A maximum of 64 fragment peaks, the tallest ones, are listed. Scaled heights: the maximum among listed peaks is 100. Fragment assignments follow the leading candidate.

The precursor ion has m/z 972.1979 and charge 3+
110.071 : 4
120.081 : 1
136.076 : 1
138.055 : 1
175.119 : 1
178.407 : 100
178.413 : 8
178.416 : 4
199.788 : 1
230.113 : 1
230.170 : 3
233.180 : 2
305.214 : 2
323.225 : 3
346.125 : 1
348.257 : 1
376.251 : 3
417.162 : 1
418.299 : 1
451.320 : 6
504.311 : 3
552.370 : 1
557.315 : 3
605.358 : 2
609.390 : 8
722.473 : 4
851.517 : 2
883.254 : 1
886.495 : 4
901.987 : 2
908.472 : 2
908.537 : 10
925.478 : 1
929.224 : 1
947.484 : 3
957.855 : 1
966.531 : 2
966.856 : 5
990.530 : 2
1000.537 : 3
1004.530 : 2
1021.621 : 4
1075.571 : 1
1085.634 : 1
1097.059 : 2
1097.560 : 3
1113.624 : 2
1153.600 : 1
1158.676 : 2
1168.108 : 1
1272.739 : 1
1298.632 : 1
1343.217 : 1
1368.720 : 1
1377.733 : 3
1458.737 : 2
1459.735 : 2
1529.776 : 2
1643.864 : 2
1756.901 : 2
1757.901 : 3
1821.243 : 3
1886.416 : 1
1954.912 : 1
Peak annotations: y1+ (451.320) | y2+ (552.370) | y3+ (609.390) | y4+ (722.473) | y5+ (851.517) | y6+ (908.537) | y7+ (1021.621) | y8+ (1158.676) | b1+ (376.251) | b2+ (504.311) | b3+ (605.358) | b6+ (886.495) | b7+ (1000.537) | b8+ (1113.624) | b11+ (1458.737) | b12+ (1529.776) | b14+ (1756.901) | b15++ (947.484) | b18++ (1097.059) | b19++ (1153.600) | a1+ (348.257) | a8+ (1085.634) | prec-NH3+++ (966.531) | int. SEE (346.125) | int. SEEA (417.162) | Imm-H (110.071) | tag ion (305.214) | b18++ isotope (1097.560) | b11+ isotope (1459.735) | b14+ isotope (1757.901)
Assignment: [TMTpro]-AQTE[Dehydrated]GINISEEALNHLGEIGTK[TMTpro] (80%) or [TMTpro]-AQT[Dehydrated]EGINISEEALNHLGEIGTK[TMTpro] (5%) or something else (15%)
Source protein: RuvB-like 1 (RUVBL1, Q9Y265)
Position in protein: 379-400
Precursor neutral mass: 2913.572 Da

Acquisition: The sample derives from Homo sapiens. Recorded for this sample: strain: HCT116; material: cell lysate; extract: soluble fraction after 48-58 °C heat gradient; multiplexed treatments: water control, O-acetyl-ADP-ribose, ADP-ribose, nicotinamide, NAD, AMP (1 mM each). The proteins had been digested by trypsin. Measured on Orbitrap Fusion Lumos (HCD).